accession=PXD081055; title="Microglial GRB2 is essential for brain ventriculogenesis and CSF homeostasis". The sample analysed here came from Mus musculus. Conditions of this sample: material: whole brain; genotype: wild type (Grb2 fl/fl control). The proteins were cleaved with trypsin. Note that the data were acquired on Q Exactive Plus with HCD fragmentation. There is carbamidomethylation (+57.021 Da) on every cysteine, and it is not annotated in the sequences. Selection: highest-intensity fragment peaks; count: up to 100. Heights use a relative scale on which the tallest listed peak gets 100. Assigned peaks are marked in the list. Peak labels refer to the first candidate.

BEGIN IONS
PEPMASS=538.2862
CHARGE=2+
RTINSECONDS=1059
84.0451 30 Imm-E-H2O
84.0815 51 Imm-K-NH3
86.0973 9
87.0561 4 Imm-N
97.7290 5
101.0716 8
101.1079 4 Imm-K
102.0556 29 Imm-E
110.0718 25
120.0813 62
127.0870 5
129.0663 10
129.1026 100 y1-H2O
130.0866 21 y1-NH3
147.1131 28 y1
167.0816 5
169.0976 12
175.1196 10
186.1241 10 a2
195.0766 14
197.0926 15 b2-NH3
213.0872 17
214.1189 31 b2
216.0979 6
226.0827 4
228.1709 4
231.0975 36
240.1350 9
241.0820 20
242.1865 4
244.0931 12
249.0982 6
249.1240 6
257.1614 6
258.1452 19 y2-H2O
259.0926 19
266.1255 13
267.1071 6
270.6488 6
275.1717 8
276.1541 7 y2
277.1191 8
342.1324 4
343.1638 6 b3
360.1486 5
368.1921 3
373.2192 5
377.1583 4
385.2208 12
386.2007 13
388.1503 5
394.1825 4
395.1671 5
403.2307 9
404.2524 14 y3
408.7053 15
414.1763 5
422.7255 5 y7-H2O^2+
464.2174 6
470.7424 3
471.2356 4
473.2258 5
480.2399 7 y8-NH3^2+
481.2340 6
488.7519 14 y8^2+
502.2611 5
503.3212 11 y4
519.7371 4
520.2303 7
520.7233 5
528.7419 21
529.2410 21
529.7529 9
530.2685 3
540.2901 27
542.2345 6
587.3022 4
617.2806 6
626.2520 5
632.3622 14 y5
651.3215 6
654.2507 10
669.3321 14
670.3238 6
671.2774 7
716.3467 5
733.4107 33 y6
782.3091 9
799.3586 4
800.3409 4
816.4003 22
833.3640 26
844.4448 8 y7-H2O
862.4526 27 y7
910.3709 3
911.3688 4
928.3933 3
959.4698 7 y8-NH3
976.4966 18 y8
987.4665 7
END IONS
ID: VNETEVKEK (confident, 99%)
PTMs: none | Chemical formula: C45H78N12O18 | Calculated monoisotopic mass: 1074.5557 Da | Precursor mass error: +2.0 ppm | Share of listed intensity explained: 41% | Protein match: Microtubule-associated protein 2 (Map2, P20357) | Measured neutral mass: 1074.558 Da | Stretches of unproven order: none
Another precursor seems to contribute: EEFEHQQK, 2+, precursor 537.75. Ions: 259.0926 b2, 275.1717 y2, 403.2307 y3, 540.2901 y4, 669.3321 y5, 816.4003 y6